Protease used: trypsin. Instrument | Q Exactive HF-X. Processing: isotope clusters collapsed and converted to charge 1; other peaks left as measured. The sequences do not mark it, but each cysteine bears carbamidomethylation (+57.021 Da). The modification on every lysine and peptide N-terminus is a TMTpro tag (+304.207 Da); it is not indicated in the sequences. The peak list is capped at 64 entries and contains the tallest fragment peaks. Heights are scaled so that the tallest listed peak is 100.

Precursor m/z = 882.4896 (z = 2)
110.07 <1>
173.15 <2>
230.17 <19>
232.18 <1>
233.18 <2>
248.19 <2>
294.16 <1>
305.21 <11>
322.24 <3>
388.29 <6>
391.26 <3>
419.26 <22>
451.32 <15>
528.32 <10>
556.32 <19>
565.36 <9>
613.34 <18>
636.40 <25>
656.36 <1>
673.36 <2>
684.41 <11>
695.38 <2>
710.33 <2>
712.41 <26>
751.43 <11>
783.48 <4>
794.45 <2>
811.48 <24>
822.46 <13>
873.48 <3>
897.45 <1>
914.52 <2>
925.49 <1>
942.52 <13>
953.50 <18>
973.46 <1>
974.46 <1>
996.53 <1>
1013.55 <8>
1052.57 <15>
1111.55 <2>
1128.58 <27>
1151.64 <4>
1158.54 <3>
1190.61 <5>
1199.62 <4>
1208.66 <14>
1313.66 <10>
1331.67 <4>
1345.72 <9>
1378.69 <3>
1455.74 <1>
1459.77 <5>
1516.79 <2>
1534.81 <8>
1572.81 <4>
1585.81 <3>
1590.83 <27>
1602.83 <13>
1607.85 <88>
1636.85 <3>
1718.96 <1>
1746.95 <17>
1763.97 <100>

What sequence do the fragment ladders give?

Precursor (2+) at m/z 882.4896: neutral mass 1762.965 Da.

y ions read from the C-terminal end; the starting point is water plus a proton (19.018):
y1 451.32: +432.30 = K(+304.21)
y2 565.36: +114.04 = N
y3 636.40: +71.04 = A
y4 751.43: +115.03 = D
y5 822.46: +71.03 = A
y6 953.50: +131.04 = M
y7 1052.57: +99.07 = V
y8 1151.64: +99.07 = V
y9 1208.66: +57.02 = G
y10 1345.72: +137.06 = H
From the end of the y ladder to the whole peptide (MH+): 418.25 = N with the terminal +304.21

b series (read from the N-terminus; start 1.007, a proton):
b1 419.26: +418.25 = N with the terminal +304.21
b2 556.32: +137.06 = H
b3 613.34: +57.02 = G
b4 712.41: +99.07 = V
b5 811.48: +99.07 = V
b6 942.52: +131.04 = M
b7 1013.55: +71.03 = A
b8 1128.58: +115.03 = D
b9 1199.62: +71.04 = A
b10 1313.66: +114.04 = N
Gap from the last b ion to MH+ - H2O: 432.30 = K(+304.21)

NHGVVMADANK matches; calculated mass 1762.965 Da.

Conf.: near certain
Identified fragments: precursor = 1763.97 | b8 = 1128.58 | b4 = 712.41 | y3 = 636.40 | b5 = 811.48 | b1 = 419.26 | b2 = 556.32 | y6 = 953.50 | b3 = 613.34 | y7 = 1052.57 | y1 = 451.32 | y9 = 1208.66 | y5 = 822.46 | b6 = 942.52 | a4 = 684.41 | cleaved tag = 305.21 | y4 = 751.43 | a2 = 528.32 | b10 = 1313.66 | y10 = 1345.72 | y2 = 565.36 | b7 = 1013.55 | b9 = 1199.62 | y8 = 1151.64 | a5 = 783.48 | a1 = 391.26 | precursor-H2O++ = 873.48 | b8-NH3 = 1111.55 | y10++ = 673.36 | b4-NH3 = 695.38 | a6 = 914.52 | b5-NH3 = 794.45 | b6-NH3 = 925.49 | HGV internal = 294.16 | b7-NH3 = 996.53 | immonium H = 110.07